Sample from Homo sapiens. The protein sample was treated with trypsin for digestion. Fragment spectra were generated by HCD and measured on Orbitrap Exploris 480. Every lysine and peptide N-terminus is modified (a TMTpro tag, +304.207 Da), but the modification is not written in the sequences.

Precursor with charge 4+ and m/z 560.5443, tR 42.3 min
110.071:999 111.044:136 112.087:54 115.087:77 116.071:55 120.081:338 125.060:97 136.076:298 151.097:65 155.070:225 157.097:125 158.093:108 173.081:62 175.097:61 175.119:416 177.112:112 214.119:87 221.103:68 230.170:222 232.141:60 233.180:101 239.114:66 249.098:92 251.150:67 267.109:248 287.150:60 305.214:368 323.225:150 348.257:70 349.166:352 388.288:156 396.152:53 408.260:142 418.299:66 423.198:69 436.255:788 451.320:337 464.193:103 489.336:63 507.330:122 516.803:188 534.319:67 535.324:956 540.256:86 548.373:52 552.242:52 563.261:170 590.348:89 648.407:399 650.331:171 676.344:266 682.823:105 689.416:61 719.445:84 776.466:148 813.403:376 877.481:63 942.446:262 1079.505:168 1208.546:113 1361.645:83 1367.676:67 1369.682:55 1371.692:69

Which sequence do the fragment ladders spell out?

The neutral mass is 2238.148 Da for the 4+ precursor at m/z 560.5443.

Beginning at water plus a proton (19.018), read the y ions from the C-terminus:
y1 175.119: +156.101 = R
y3 349.166: +174.047 = a gap that fits A + C, or S + S (order open)
y4 464.193: +115.027 = D
y5 563.261: +99.068 = V
y6 676.344: +113.083 = L/I
y7 813.403: +137.059 = H
y8 942.446: +129.043 = E
y9 1079.505: +137.059 = H
y10 1208.546: +129.041 = E
Last y ion to MH+: 1030.61 = a gap, left open

With a proton (1.007) as the starting point, the b ladder from the N-terminus reads:
b1 436.255: +435.248 = M with the terminal +304.21
b2 535.324: +99.069 = V
b3 648.407: +113.083 = L/I
b4 719.445: +71.038 = A
b5 776.466: +57.021 = G

Between the cleavages of b 776.466 and y 1208.546, by the precursor mass: 255.15 = a gap that fits R + V (order open)

What the steps support is MVLAG[gap 255.15]EHEHLVD[gap 174.047]R; they leave the rest open. Mass does not tell L from I, so L stands for either.

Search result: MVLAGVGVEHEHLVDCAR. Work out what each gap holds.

255.15 Da is VGV, whose residues add up to 255.158.
174.047 Da is CA, whose residues add up to 174.046.
Peptide mass: 2238.157 Da (calculated).

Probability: 99%
Ions assigned:
immonium H 110.071
immonium R-NH3 112.087
internal GV 157.097
y1-NH3 158.093
y1 175.119
internal GVG 214.119
internal EH-CO 239.114
internal EH-H2O 249.098
internal HL 251.150
internal EH 267.109
whole tag 305.214
y3 349.166
internal EHE 396.152
a1 408.260
internal GVEH 423.198
b1 436.255
y4 464.193
a2 507.330
b2 535.324
y9++ 540.256
y5 563.261
b3 648.407
y6 676.344
y12++ 682.823
b4 719.445
b5 776.466
y7 813.403
y8 942.446
y9 1079.505
y10 1208.546